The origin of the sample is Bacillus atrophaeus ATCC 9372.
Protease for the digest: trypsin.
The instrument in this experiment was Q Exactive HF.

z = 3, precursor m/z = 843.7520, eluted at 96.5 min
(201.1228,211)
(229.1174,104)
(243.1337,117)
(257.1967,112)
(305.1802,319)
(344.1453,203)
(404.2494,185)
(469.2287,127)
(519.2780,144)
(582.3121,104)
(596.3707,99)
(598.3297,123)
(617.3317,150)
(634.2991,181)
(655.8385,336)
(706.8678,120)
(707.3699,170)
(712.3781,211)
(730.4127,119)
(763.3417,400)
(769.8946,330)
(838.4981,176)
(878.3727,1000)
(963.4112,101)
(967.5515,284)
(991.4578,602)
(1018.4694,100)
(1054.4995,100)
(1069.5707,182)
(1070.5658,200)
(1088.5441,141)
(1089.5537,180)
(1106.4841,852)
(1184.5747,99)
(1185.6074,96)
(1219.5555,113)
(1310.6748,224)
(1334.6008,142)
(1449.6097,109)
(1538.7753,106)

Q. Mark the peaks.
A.
305.1802	y3 +SAK
404.2494	y4 +V
519.2780	y5 +D
634.2991	y6 +D
763.3417	y7 +E
878.3727	y8 +D
991.4578	y9 +L
1106.4841	y10 +D
1219.5555	y11 +L
1334.6008	y12 +D
1449.6097	y13 +D
257.1967	b2 +KK
596.3707	b5 +PLE
838.4981	b7 +EI
967.5515	b8 +E
598.3297	b10²⁺ +LD
1310.6748	b11 +D
655.8385	b11²⁺
712.3781	b12²⁺ +L
1538.7753	b13 +D
769.8946	b13²⁺
201.1228	y2-NH3
1054.4995	b18-H2O²⁺
229.1174	int(LD)
243.1337	int(LE)
344.1453	int(LDD)
469.2287	int(PLEE)
582.3121	int(PLEEI)

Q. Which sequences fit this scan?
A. KKPLEEIELDDLDLDEDDVSAK
P(correct): 0.99